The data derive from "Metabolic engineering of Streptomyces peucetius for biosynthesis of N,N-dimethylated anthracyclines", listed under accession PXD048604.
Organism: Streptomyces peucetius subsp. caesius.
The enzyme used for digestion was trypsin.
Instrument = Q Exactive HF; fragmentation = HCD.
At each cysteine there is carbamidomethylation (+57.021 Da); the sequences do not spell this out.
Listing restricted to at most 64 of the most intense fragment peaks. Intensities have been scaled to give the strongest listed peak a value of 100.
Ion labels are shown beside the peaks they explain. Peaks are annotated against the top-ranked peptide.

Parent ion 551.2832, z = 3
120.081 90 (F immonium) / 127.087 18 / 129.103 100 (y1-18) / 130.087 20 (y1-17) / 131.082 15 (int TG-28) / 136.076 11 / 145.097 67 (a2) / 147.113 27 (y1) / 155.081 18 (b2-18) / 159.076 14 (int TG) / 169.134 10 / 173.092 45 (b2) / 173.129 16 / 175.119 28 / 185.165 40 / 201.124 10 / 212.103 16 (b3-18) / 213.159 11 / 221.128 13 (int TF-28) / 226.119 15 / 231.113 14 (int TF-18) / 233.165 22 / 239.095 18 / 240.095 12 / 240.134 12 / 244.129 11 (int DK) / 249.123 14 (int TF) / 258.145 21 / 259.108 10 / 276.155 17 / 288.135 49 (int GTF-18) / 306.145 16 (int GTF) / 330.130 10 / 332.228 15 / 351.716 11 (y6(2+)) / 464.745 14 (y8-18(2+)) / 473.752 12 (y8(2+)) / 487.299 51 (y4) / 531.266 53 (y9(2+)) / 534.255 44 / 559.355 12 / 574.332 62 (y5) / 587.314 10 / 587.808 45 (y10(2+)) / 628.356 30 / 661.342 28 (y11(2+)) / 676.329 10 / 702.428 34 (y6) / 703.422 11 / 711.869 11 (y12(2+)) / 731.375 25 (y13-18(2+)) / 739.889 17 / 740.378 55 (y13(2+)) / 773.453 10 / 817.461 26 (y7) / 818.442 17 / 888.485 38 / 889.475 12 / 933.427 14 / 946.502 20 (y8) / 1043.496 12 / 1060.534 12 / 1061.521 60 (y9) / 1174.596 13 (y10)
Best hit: ATGTFLN(deam)EDKSPSRK (prob. 99%)
Chemical formula: C70H114N20O26 | Calculated monoisotopic mass: 1650.8213 Da | Precursor mass error: +3.9 ppm | Explained intensity: 66% | Bond coverage: 11 of 14 | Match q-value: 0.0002